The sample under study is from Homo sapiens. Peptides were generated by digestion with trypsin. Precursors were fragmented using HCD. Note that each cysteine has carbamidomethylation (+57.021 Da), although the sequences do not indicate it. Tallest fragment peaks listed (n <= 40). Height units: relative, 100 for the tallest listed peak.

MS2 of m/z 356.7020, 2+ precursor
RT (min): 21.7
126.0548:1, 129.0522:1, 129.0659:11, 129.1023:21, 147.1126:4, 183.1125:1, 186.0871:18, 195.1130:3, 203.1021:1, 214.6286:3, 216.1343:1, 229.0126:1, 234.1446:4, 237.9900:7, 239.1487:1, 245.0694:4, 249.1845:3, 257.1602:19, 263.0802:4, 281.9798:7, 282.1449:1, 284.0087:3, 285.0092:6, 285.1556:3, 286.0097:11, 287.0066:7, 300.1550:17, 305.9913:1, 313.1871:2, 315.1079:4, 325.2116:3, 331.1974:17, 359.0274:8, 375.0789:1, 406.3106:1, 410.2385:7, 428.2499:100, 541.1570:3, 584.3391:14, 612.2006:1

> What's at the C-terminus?
Lysine, i.e. K.

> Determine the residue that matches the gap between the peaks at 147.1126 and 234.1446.
The observed gap, 87.0320, agrees with the residue mass of serine (S), 87.0320.

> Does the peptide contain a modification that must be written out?
Negative.

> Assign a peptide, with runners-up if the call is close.
GAGVPPSK
Estimated confidence: secure

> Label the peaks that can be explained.
129.07 [b2], 129.10 [y1-H2O], 147.11 [y1], 186.09 [b3], 195.11 [internal PP], 214.63 [y4++], 216.13 [y2-H2O], 234.14 [y2], 257.16 [a4], 282.14 [internal PPS], 285.16 [b4], 313.19 [y3-H2O], 331.20 [y3], 410.24 [y4-H2O], 428.25 [y4], 584.34 [y6]